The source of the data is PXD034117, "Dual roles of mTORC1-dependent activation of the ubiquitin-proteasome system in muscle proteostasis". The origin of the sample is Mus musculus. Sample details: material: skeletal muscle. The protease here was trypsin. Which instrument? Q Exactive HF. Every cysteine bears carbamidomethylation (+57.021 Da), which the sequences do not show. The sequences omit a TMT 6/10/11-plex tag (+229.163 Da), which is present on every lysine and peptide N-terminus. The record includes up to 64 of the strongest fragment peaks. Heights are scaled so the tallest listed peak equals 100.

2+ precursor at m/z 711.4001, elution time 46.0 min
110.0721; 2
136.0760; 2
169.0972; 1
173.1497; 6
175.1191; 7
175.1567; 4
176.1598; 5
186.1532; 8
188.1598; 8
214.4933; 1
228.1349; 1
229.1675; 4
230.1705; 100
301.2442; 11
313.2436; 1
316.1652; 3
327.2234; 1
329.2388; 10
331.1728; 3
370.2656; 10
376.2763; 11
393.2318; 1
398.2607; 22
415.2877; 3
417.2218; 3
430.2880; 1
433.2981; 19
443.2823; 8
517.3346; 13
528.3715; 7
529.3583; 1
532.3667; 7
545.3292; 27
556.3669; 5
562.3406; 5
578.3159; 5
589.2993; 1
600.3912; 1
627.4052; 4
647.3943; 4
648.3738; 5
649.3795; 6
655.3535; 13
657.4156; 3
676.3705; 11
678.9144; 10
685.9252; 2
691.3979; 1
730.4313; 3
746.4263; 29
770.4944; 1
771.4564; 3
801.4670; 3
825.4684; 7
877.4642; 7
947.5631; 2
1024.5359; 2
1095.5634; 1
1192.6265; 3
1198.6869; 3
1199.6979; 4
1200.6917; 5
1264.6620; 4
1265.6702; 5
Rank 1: PAFMPSEGK
Confidence: 0.99
Elemental formula: C59[13C]8H106N12[15N]2O17S | Theoretical neutral mass: 1420.7790 Da | Error: +4.7 ppm | Share of listed intensity explained: 58% | Backbone bonds with an ion: 8 of 8 | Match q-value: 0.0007
Annotation: tag ion = 230.1705 | b1 = 327.2234 | a2 = 370.2656 | y1 = 376.2763 | b2 = 398.2607 | y2-18 = 415.2877 | y2 = 433.2981 | a3 = 517.3346 | b3 = 545.3292 | y3 = 562.3406 | a4 = 648.3738 | y4 = 649.3795 | b4 = 676.3705 | y5 = 746.4263 | y6 = 877.4642 | y7 = 1024.5359 | y8 = 1095.5634